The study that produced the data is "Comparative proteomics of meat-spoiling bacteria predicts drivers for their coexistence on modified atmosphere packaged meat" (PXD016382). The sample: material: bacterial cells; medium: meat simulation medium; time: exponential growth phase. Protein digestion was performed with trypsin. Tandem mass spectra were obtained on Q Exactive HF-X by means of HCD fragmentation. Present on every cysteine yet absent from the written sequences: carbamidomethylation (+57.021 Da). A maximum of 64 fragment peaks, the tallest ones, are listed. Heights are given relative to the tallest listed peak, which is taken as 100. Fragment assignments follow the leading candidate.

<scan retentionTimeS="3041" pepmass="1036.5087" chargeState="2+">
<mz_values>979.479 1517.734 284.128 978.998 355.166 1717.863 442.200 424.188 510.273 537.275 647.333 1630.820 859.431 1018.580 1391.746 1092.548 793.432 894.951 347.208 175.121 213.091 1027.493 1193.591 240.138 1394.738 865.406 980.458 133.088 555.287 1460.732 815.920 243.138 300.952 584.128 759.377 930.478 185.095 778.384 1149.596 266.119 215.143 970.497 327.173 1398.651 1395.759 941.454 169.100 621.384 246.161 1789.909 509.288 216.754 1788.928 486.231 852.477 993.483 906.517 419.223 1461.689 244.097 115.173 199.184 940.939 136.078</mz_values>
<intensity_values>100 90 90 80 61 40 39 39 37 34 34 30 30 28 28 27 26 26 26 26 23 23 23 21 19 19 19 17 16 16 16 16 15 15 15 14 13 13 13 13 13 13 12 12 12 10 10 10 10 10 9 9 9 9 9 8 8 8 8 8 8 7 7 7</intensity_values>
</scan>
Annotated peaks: 175.121 (y1 +R); 246.161 (y2 +A); 347.208 (y3 +T); 510.273 (y4 +Y); 647.333 (y5 +H); 778.384 (y6 +M); 865.406 (y7 +S); 1092.548 (y9 +IN); 1193.591 (y10 +T); 1460.732 (y13 +N(-nh3)GL); 1517.734 (y14 +G); 759.377 (y14++); 1630.820 (y15 +L); 815.920 (y15++); 1717.863 (y16 +S); 859.431 (y16++); 894.951 (y17++ +A); 930.478 (y18++ +A); 978.998 (y19++ +P); 213.091 (b2 +DP); 284.128 (b3 +A); 355.166 (b4 +A); 442.200 (b5 +S); 555.287 (b6 +L); 970.497 (y19-NH3++); 266.119 (b3-H2O); 424.188 (b5-H2O); 537.275 (b6-H2O); 940.939 (b19-NH3++); 185.095 (a2); 327.173 (a4); 1027.493 (p-H2O++); 169.100 (int(PA)); 215.143 (int(LT)); 240.138 (int(PAA)); 136.078 (immonium Y)
Peptide call: DPAASLGN(-nh3)GLTINSMHYTAR
Confidence: leaning